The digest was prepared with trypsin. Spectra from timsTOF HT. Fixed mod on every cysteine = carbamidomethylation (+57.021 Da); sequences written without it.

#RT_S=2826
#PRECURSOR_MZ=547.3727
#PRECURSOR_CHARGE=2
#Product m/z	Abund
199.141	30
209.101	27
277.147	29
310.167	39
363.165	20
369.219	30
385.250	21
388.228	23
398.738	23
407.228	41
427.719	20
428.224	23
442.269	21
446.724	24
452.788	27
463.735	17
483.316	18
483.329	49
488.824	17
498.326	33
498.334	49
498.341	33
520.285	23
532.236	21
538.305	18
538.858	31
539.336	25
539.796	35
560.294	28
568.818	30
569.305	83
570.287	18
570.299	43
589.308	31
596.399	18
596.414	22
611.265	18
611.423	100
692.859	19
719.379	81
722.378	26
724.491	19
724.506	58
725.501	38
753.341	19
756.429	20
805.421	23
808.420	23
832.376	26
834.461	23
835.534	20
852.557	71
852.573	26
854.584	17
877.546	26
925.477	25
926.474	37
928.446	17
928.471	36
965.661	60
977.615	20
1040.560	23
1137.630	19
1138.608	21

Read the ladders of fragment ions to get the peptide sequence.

A precursor at m/z 547.3727 with charge 2+ means a neutral mass of 1092.731 Da.

With water plus a proton (19.018) as the starting point, the y ladder from the C-terminus reads:
y(n) 385.250: +366.232 = an unassigned stretch
y(n) 498.341: +113.091 = L/I
y(n) 611.423: +113.082 = L/I
y(n) 724.506: +113.083 = L/I
y(n) 852.573: +128.067 = Q
y(n) 965.661: +113.088 = L/I
Mass difference, last y ion to MH+: 128.08 = K

Stepping through the b ions from the N-terminus, beginning from a proton (1.007):
b(n) 483.329: +482.322 = an unassigned stretch
b(n) 596.414: +113.085 = L/I

Reading, N- to C-terminus: KLQLLL[gap 366.232] (unresolved stretches are given as masses). Read L as L or I.

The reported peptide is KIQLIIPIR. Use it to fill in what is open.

The gap of 366.232 is PIR, calculated 366.238.
Calculated mass 1092.738 Da; observed 1092.731 Da.

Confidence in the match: 99%
Fragment ions:
611.423 → y5
965.661 → y8
724.506 → y6
483.329 → b4
498.341 → y4
538.858 → parent-NH3^2
852.573 → y7
596.414 → b5
385.250 → y3
835.534 → y7-NH3